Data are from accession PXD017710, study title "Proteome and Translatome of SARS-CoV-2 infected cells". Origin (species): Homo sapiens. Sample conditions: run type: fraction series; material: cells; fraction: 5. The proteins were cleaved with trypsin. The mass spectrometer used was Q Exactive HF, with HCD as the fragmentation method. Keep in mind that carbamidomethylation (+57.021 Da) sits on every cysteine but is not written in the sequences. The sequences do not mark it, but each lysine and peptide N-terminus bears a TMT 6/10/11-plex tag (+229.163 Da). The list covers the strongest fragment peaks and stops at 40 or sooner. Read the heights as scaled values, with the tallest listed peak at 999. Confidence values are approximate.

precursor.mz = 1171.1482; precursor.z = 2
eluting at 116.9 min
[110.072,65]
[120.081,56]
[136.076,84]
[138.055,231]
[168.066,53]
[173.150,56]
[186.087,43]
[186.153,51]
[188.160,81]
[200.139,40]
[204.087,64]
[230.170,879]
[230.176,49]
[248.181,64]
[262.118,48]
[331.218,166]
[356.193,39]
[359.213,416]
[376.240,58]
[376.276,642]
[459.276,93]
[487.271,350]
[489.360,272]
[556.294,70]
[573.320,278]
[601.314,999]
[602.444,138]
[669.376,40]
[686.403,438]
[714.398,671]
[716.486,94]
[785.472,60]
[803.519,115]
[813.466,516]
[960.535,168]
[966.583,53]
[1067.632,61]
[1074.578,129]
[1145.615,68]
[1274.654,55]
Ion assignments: 120.081 F immonium, 136.076 Y immonium, 186.087 internal NA, 230.170 cleaved tag, 262.118 internal FN, 331.218 a1+, 356.193 internal QNI, 359.213 b1+, 376.276 y1+, 459.276 a2+, 487.271 b2+, 489.360 y2+, 573.320 a3+, 601.314 b3+, 602.444 y3+, 686.403 a4+, 714.398 b4+, 716.486 y4+, 785.472 a5+, 803.519 y5+, 813.466 b5+, 960.535 b6+, 966.583 y6+, 1067.632 y7+, 1074.578 b7+, 1145.615 b8+, 1274.654 b9+
Peptide: EQNIVFNAETYSNLIK, high
Formula: C100[13C]8H171N23[15N]2O32
Share of listed intensity explained: 88%
Cleavages seen: 15 of 15
Protein: Leucine-rich PPR motif-containing protein, mitochondrial (LRPPRC, P42704)
Position in protein: 1060-1075
Organism: Homo sapiens
Observed mass: 2340.282 Da
Residues the ladder does not order: none